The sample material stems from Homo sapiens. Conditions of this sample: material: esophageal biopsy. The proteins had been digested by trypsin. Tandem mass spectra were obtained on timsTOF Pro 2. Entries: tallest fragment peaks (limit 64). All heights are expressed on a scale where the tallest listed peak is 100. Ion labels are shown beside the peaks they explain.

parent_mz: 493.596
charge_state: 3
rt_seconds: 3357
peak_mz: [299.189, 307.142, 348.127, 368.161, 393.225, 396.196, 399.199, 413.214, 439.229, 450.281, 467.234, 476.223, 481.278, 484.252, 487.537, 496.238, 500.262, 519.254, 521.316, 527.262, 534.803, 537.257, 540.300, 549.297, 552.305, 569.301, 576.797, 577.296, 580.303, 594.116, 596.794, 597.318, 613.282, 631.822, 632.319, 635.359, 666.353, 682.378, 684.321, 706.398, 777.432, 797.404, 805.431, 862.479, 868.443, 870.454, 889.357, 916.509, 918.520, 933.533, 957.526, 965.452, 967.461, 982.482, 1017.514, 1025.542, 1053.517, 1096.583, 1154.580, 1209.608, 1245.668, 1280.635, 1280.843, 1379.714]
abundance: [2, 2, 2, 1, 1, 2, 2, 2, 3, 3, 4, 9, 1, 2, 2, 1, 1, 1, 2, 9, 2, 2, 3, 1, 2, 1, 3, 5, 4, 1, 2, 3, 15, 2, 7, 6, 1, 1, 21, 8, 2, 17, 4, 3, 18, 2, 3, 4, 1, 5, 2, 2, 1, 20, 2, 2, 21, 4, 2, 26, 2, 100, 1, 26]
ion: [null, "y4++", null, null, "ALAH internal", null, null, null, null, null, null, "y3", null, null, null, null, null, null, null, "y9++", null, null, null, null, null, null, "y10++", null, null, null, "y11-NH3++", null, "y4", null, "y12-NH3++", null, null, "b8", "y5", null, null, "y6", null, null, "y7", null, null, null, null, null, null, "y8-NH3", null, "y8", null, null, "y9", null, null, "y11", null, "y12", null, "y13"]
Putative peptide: VVAGVANALAHR[Deamidated]YH (prob. 85%)
Mods: citrullination on R12
Calculated mass: 1477.7790 Da
Matched intensity: 73%
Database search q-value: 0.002
Protein match: Hemoglobin subunit beta (HBB, P02070)
Observed mass: 1477.766 Da
Order taken from the database: R12-H14